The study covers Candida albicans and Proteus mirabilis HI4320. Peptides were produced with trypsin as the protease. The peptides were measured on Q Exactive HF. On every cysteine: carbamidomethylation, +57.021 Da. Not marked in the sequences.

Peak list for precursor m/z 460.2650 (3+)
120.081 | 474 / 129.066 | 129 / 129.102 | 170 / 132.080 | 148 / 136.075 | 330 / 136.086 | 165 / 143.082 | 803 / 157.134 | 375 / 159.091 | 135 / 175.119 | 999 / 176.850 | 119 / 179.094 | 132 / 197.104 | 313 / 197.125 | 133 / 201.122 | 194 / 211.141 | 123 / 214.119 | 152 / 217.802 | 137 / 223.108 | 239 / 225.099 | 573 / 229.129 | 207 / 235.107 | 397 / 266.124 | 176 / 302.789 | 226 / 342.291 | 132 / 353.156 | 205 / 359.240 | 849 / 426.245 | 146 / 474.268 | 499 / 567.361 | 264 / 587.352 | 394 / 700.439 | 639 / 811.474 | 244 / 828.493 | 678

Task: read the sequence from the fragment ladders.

The precursor's neutral mass is 1377.773 Da, given m/z 460.2650 and charge 3+.

From the C-terminus, the y series, with water plus one proton (19.018) as its origin:
y1 175.119: +156.101 = R
y3 359.240: +184.121 = a gap (could be A + L/I, in either order)
y4 474.268: +115.028 = D
y5 587.352: +113.084 = L/I
y6 700.439: +113.087 = L/I
y7 828.493: +128.054 = Q
Step from the last y ion to MH+: 550.29 = residues left unassigned

For the b series, read from the N-terminus and start from a proton (1.007):
b2 143.082: +142.075 = possibly A + A
b3 214.119: +71.037 = A

Between the cleavages of b 214.119 and y 828.493, by the precursor mass: 337.18 = residues left unassigned

So far the sequence reads [142.075]A[337.18]QLLD[184.121]R, with masses in place of the unread parts. Read L as L or I.

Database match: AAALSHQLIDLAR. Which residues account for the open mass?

142.075 = AA (calculated 142.074)
337.18 = LSH (calculated 337.175)
184.121 = LA (calculated 184.121)
The whole peptide comes to 1377.773 Da, against 1377.773 measured.

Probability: 0.99
Fragment assignments:
143.082	b2+
175.119	y1+
197.104	int SH-CO
201.122	int LS
214.119	b3+
225.099	int SH
229.129	y2-NH3+
266.124	int HQ
353.156	int SHQ
359.240	y3+
474.268	y4+
587.352	y5+
700.439	y6+
811.474	y7-NH3+
828.493	y7+